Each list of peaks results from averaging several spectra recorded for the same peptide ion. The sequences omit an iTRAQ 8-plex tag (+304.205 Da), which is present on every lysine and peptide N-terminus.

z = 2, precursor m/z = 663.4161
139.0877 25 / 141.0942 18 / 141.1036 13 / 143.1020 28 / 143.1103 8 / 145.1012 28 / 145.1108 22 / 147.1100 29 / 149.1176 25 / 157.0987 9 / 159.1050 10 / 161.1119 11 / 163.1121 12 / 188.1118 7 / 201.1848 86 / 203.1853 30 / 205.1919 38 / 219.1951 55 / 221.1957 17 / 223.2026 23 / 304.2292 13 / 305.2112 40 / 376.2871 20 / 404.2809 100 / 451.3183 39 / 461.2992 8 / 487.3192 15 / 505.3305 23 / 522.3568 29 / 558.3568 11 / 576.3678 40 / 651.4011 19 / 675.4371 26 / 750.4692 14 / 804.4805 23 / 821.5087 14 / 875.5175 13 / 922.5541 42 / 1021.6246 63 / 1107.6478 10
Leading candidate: VTAVEAK (prob. 99%)
Molecular formula: C45[13C]14H104N14[15N]2O17
Calculated monoisotopic mass: 1324.8176 Da
Matched intensity: 44%
Residues the ladder does not order: none
Peaks accounted for: 404.28 -> b1; 922.55 -> y6; 305.21 -> whole tag; 576.37 -> b3; 451.32 -> y1; 522.36 -> y2; 675.44 -> b4; 804.48 -> b5; 505.33 -> b2; 376.29 -> a1; 651.40 -> y3; 487.32 -> b2-H2O; 750.47 -> y4; 821.51 -> y5; 875.52 -> b6; 558.36 -> b3-H2O

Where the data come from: organism=Escherichia coli. Fragmentation | HCD.